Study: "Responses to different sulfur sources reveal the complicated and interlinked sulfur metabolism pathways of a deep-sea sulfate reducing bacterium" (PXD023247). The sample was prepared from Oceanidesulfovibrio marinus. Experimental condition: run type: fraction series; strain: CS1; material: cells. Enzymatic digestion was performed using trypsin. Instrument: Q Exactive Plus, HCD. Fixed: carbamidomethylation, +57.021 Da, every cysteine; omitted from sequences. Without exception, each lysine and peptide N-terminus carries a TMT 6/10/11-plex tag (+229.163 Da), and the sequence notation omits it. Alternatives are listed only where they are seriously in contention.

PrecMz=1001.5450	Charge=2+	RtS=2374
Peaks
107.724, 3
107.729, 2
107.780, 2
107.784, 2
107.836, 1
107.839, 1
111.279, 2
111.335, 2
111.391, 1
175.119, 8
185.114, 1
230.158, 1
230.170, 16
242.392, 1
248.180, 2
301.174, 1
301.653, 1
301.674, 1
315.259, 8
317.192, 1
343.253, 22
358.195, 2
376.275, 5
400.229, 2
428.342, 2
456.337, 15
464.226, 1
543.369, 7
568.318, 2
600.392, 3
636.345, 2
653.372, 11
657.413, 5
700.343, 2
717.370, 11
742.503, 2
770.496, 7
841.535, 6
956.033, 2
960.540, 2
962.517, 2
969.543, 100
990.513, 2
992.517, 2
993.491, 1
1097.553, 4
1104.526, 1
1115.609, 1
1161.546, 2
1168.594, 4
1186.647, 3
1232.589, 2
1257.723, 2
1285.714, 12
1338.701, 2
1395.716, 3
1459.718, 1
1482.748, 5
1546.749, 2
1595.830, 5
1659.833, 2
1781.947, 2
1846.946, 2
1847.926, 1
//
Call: IISGGIAGGCAVPGVM(ox)AAR
Probability correct: 98%
Mods: oxidation on M16; Chemical formula: C82[13C]4H149N24[15N]O25S2; Mass error: +2.6 ppm; Explained intensity: 84%; Bond coverage: 14 of 18; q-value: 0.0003; Taxon: Oceanidesulfovibrio marinus; Precursor neutral mass: 2001.075 Da; Order not shown by the fragments: G9-C10, P13-V15
Fragment ions:
175.119	y1
230.170	intact tag
315.259	a1
317.192	y3
343.253	b1
400.229	y4-64
428.342	a2
456.337	b2
464.226	y4
543.369	b3
600.392	b4
653.372	y7-64
657.413	b5
700.343	y7-17
717.370	y7
742.503	a6
770.496	b6
841.535	b7
969.543	prec-64^2+
1097.553	y12-64
1104.526	y11
1115.609	b10
1161.546	y12
1168.594	y13-64
1186.647	b11
1232.589	y13
1257.723	a12
1285.714	b12
1338.701	y15-64
1395.716	y16-64
1459.718	y16
1482.748	y17-64
1546.749	y17
1595.830	y18-64
1659.833	y18